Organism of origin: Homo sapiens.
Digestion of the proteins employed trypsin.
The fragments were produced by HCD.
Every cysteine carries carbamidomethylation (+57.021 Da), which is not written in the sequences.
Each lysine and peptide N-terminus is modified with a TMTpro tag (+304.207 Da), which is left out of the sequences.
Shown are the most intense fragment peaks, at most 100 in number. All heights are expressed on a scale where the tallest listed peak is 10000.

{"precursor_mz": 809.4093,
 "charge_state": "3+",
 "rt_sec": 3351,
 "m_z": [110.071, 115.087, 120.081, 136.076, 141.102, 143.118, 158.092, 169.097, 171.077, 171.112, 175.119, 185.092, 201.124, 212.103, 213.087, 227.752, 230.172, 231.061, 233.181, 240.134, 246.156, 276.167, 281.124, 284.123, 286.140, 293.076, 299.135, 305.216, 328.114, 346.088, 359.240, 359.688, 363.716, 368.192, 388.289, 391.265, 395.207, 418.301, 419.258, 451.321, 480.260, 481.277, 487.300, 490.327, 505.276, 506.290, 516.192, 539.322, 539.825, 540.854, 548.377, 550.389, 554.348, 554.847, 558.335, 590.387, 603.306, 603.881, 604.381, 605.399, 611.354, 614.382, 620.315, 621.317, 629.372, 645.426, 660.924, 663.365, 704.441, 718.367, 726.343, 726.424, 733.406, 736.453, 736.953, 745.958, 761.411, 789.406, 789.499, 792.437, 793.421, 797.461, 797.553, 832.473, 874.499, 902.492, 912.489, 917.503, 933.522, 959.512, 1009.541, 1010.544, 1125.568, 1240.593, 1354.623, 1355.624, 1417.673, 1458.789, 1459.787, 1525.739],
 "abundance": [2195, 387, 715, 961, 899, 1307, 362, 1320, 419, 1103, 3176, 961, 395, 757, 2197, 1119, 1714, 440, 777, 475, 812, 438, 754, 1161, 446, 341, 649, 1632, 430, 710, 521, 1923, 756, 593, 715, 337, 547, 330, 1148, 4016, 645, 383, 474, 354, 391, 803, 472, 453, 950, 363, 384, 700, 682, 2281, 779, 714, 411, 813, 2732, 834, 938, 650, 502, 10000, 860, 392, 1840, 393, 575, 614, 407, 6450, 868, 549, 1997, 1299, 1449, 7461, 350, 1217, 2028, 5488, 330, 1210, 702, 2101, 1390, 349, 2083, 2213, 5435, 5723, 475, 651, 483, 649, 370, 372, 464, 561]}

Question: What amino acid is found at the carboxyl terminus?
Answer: R, that is, arginine.

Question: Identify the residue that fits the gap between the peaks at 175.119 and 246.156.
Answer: Delta = 71.037; match: alanine (A) (residue mass 71.037).

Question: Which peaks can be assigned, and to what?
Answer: 621.317 -> b3, 789.406 -> b5, 726.424 -> y7, 1010.544 -> y10 M+1, 797.461 -> y8, 1009.541 -> y10, 175.119 -> y1, 959.512 -> b7, 213.087 -> DP internal, 902.492 -> b6, 305.216 -> cleaved tag, 761.411 -> a5, 912.489 -> y9, 169.097 -> PA internal, 143.118 -> LG-CO internal, 284.123 -> DPA internal, 419.258 -> b1, 171.112 -> LG internal, 185.092 -> DP-CO internal, 141.102 -> PA-CO internal, 629.372 -> y6, 246.156 -> y2, 506.290 -> b2, 558.335 -> y5, 363.716 -> y7^2+, 346.088 -> DDD internal, 874.499 -> a6, 1355.624 -> y13 M+1, 718.367 -> b4, 368.192 -> PAAQ internal, 359.240 -> y3, 1354.623 -> y13, 240.134 -> APA internal, 487.300 -> y4, 286.140 -> GLD internal, 231.061 -> DD internal, 328.114 -> DDP internal, 603.306 -> b3-H2O, 505.276 -> y10^2+, 481.277 -> PAAQL internal, 1417.673 -> b11, 158.092 -> y1-NH3, 391.265 -> a1

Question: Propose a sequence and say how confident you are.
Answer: {"NSDPALGLDDDPDAPAAQLAR": "secure, 99%"}

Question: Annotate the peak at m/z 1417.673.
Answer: m/z 1417.673 is labelled b11, which refers to the first 11 residues (NSDPALGLDDD), charge 1+.

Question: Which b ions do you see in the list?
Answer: b1, b2, b3, b4, b5, b6, b7 and b11.